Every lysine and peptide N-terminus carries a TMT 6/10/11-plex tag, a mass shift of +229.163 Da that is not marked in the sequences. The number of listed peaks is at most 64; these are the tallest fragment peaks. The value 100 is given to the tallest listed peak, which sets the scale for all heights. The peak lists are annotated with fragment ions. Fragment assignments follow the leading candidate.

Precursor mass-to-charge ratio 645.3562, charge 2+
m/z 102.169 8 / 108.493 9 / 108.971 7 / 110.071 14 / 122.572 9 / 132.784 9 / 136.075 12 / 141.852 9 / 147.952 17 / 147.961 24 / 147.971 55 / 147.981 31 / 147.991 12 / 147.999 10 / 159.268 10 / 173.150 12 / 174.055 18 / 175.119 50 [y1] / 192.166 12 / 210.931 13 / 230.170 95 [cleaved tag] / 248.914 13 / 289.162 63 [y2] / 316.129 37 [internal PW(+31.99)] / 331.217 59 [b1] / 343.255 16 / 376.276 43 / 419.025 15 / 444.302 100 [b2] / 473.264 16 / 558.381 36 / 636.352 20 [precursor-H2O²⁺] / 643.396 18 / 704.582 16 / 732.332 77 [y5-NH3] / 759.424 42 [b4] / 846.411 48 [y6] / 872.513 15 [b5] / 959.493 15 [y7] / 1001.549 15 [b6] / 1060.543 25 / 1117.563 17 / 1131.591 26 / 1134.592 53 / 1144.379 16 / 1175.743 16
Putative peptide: TIPW(+31.99)LENR (prob. 90%)
Mods: dioxidation on W4
Molecular formula: C55[13C]4H93N14[15N]O17
Matched intensity: 51%
Measured neutral mass: 1288.698 Da
Stretches of unproven order: P3-W4

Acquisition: Source species: Canis lupus familiaris. Conditions of this sample: strain: MDCK-II. For digestion, trypsin was used. Data acquired on Orbitrap Fusion Lumos.